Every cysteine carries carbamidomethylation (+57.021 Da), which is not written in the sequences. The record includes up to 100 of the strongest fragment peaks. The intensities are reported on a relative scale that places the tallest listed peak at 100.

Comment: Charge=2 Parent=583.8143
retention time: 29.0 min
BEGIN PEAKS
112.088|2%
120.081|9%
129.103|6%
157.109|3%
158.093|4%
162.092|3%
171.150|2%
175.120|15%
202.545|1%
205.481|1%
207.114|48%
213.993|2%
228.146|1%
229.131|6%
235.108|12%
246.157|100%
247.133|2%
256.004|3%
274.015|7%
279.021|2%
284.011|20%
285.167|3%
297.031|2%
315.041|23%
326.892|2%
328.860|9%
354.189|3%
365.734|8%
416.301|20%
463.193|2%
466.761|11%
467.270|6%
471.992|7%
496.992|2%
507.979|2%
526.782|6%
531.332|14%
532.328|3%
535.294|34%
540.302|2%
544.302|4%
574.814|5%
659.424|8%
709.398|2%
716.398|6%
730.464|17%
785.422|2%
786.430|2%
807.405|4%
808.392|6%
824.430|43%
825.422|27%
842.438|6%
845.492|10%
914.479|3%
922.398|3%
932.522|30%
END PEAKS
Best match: SFSDAKDKLR
Estimated probability: 99%
Competing matches: none close
Mods: none; Mass error: +4.2 ppm; Matched intensity: 37%; Protein match: Tyrosine 3-monooxygenase (TH, P07101); Species: Homo sapiens; Residues the ladder does not order: K8-L9
Fragment matches: 112.09: immonium R-NH3; 120.08: immonium F; 157.11: y1-H2O; 158.09: y1-NH3; 175.12: y1; 207.11: a2; 235.11: b2; 365.73: y6++; 416.30: y3; 466.76: y8++; 531.33: y4; 540.30: y9++; 574.81: precursor-H2O++; 659.42: y5; 730.46: y6; 845.49: y7; 932.52: y8

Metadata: Organism of origin: Homo sapiens. Fragmentation method: HCD.